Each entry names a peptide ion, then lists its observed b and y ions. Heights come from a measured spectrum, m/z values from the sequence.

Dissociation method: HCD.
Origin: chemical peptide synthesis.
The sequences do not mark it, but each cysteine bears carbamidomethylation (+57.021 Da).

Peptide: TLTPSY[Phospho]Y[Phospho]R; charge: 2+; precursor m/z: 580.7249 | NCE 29
175.12 6 y1
215.14 44 b2
316.19 12 b3
374.61 2 y4++
418.15 3 y2
423.14 100 y5++
473.66 49 y6++
661.18 3 y3
748.21 20 y4
845.26 98 y5
946.31 35 y6

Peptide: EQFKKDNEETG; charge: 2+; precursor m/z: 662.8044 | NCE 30
177.09 95 y2
258.11 100 b2
306.13 8 y3
405.18 13 b3
510.24 8 b8++
534.25 30 y9++
574.76 59 b9++
598.28 34 y10++
625.29 36 b10++
661.37 8 b5
776.39 19 b6
792.34 40 y7
890.44 10 b7
920.43 35 y8
1019.48 17 b8
1067.50 79 y9
1148.52 25 b9

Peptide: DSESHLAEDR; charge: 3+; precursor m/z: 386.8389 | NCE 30
175.12 38 y1
203.07 9 b2
290.15 36 y2
370.69 46 y6++
414.20 40 y7++
419.19 30 y3
478.73 9 y8++
490.23 100 y4
522.24 12 y9++
603.31 82 y5
740.37 9 y6
827.40 7 y7

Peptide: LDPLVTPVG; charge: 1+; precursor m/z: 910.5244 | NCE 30
175.11 6 y2
229.12 4 b2
272.16 100 y3
326.17 63 b3
373.21 82 y4
439.26 53 b4
538.32 72 b5
639.37 72 b6
682.41 15 y7
736.42 4 b7